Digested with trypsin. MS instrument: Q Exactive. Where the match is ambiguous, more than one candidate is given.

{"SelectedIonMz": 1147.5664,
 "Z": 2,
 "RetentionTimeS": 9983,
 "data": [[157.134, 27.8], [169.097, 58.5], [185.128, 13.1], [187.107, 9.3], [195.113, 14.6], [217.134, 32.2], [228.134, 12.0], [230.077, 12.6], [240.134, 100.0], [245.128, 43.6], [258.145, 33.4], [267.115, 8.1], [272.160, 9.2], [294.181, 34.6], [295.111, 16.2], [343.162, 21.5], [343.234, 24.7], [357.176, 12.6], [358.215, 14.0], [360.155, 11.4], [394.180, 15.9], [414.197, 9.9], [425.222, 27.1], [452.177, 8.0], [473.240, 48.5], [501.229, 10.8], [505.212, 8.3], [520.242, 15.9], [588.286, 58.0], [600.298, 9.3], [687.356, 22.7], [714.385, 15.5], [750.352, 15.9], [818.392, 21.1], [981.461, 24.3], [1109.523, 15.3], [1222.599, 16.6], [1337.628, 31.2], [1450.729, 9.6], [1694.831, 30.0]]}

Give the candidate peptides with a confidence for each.
VSAINDPFIDLQYMVYMFK
Confidence: high

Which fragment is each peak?
mz,ion
157.134,internal AI-CO
169.097,b2-H2O
185.128,internal AI
187.107,b2
217.134,internal PF-CO
228.134,internal IN
230.077,internal ND
240.134,b3-H2O
245.128,internal PF
258.145,b3
267.115,internal YM-CO
272.160,internal SAI
294.181,y2
295.111,internal YM
343.162,internal IND
357.176,internal DLQ
358.215,internal PFI
360.155,internal DPF
394.180,internal YMV
414.197,internal AIND
425.222,y3
473.240,internal DPFI
520.242,internal DLQY
588.286,y4
600.298,b6
687.356,y5
714.385,internal PFIDLQ
818.392,y6
981.461,y7
1109.523,y8
1222.599,y9
1337.628,y10
1694.831,y13

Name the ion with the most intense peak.
m/z: 240.134 | Ion: b3-H2O | Description: the first 3 residues (VSA), charge 1+ after loss of water